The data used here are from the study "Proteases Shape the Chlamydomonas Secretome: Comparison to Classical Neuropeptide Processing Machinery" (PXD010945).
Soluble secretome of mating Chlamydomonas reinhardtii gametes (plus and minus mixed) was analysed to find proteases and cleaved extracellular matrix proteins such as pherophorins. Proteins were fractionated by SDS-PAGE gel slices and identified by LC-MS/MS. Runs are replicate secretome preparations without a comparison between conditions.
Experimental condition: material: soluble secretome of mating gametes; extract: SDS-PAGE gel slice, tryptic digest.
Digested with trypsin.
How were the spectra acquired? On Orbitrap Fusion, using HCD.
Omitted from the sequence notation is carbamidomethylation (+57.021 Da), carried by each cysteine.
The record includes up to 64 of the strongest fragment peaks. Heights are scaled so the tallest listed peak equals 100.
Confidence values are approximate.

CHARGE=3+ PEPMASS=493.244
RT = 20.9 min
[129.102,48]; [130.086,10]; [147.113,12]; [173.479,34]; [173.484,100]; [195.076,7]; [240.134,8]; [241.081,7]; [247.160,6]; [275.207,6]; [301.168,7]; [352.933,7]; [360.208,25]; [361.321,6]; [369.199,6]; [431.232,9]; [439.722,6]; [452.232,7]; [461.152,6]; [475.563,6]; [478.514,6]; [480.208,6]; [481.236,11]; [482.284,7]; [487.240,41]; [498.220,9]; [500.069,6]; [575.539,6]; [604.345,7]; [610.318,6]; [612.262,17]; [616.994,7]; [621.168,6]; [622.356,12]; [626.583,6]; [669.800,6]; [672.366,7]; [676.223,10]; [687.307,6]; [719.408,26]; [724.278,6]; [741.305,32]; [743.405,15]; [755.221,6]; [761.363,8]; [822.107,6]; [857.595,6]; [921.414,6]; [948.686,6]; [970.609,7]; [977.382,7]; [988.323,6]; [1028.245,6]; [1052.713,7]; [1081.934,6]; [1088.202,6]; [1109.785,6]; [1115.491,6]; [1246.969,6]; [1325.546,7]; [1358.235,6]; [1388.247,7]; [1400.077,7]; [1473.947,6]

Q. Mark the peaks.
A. 147.113 [y1 +K], 275.207 [y2 +K], 247.160 [y4++ +FA], 622.356 [y5 +E], 719.408 [y6 +P], 360.208 [y6++], 610.318 [y10++], 129.102 [y1-H2O], 130.086 [y1-NH3], 604.345 [y5-H2O], 241.081 [b2-H2O], 498.220 [b4-H2O], 612.262 [b5-H2O], 741.305 [b6-H2O], 487.240 [precursor-H2O+++]

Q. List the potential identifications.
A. EEEKNEPEFAKK
ID confidence: secure

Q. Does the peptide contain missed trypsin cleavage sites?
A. Missed sites: 2, after K4 and K11.